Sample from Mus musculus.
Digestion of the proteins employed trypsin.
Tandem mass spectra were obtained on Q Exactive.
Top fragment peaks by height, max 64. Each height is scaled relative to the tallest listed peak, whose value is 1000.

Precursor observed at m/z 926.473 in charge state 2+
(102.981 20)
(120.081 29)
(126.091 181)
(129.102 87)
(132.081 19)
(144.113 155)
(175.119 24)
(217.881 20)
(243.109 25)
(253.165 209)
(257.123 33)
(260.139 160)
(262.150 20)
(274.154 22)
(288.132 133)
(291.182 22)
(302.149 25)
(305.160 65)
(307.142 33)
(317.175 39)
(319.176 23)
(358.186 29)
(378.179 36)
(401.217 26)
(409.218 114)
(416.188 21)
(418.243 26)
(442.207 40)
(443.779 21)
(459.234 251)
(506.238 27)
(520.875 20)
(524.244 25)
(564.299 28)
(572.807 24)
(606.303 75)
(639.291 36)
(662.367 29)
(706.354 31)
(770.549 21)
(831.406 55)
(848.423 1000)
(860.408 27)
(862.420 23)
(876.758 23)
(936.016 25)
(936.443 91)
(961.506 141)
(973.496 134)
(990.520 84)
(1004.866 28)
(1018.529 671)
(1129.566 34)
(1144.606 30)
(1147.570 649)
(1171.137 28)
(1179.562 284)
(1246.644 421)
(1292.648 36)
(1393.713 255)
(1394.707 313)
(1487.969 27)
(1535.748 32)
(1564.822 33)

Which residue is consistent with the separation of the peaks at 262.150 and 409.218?
The separation is 147.068, consistent with phenylalanine (F) at residue mass 147.068.

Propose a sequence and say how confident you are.
1) TWK(+43.01)FVEGLPINDFSR [highly likely]

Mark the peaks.
175.119: y1, 262.150: y2, 409.218: y3, 524.244: y4, 848.423: y7, 961.506: y8, 1018.529: y9, 1147.570: y10, 1246.644: y11, 1393.713: y12, 1564.822: y13, 288.132: b2, 459.234: b3, 606.303: b4, 506.238: y4-18, 831.406: y7-17, 1129.566: y10-18, 442.207: b3-17, 260.139: a2, 291.182: int(K(+43.01)F-28), 319.176: int(K(+43.01)F), 358.186: int(WK(+43.01)), 418.243: int(K(+43.01)FV), 120.081: Imm-F, 1394.707: y12 isotope